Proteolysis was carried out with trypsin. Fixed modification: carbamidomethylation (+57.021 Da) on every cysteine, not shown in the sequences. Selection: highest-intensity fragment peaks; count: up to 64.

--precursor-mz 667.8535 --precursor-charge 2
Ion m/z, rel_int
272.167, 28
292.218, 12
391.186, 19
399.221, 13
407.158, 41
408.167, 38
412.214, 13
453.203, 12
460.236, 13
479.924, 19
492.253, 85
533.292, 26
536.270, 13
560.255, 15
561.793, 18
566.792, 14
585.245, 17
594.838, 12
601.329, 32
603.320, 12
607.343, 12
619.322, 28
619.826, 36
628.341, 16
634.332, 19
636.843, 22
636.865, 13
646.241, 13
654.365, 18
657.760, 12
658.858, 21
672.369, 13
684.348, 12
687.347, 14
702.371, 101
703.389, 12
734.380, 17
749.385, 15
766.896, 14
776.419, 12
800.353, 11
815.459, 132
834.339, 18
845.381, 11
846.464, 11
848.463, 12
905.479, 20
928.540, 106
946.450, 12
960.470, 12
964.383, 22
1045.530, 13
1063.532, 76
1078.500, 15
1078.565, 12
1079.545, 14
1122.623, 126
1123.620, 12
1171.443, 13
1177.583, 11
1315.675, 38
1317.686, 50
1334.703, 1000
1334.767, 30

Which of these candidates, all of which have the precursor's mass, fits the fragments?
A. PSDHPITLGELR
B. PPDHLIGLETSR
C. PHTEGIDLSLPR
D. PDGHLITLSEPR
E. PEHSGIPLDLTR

Answer D: PDGHLITLSEPR. b and y ions matched in the spectrum: 1 for A, 1 for B, 3 for C, 9 for D and 2 for E.

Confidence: confident
Marked peaks: precursor+ = 1334.703 | y7+ = 815.459 | y10+ = 1122.623 | y8+ = 928.540 | y6+ = 702.371 | b10+ = 1063.532 | b4+ = 407.158 | y11++ isotope = 619.826 | y5+ = 601.329 | y2+ = 272.167 | y11++ = 619.322 | y9++ = 533.292 | precursor-H2O++ = 658.858 | b7+ = 734.380 | b10-H2O+ = 1045.530 | y7-H2O++ = 399.221 | y10+ isotope = 1123.620